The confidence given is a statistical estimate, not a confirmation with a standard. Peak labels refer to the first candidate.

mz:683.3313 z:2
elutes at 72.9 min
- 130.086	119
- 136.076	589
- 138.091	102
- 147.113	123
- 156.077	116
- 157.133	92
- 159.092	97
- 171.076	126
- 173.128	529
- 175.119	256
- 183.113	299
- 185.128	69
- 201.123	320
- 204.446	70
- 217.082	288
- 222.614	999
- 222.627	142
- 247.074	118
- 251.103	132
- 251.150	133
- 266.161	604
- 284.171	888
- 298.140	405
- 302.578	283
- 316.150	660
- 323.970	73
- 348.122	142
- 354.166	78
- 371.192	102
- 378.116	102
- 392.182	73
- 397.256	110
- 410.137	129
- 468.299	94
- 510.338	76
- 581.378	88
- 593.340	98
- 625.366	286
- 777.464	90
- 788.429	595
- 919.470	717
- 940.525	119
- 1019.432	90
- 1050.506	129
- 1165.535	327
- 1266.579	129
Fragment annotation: [(147.113, "y1"), (284.171, "y2"), (397.256, "y3"), (510.338, "y4"), (625.366, "y5"), (788.429, "y6"), (919.470, "y7"), (1050.506, "y8"), (1165.535, "y9"), (1266.579, "y10"), (201.123, "b2"), (316.150, "b3"), (130.086, "y1-17"), (266.161, "y2-18"), (183.113, "b2-18"), (298.140, "b3-18"), (173.128, "a2"), (217.082, "internal-TD"), (247.074, "internal-DM"), (251.150, "internal-IH"), (348.122, "internal-TDM"), (378.116, "internal-DMM"), (392.182, "internal-YDL"), (410.137, "internal-MYD"), (136.076, "Y immonium")]
Peptide candidates:
- VTDMMYDLIHK - almost certain, 99%
PTMs: none
Chemical formula: C60H96N14O18S2
Calculated monoisotopic mass: 1364.6468 Da
Intensity explained: 70%
Bond coverage: 10 of 10
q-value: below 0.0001
From protein: ACT domain-containing protein (KK1_002252, A0A151SMM2)
Residues: 128-138
Organism: Cajanus cajan
Neutral mass: 1364.648 Da

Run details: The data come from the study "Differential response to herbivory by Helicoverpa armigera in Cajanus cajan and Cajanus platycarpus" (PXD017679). The sample was sourced from Cajanus cajan. Proteolytic enzyme: trypsin. Instrument used: Q Exactive HF.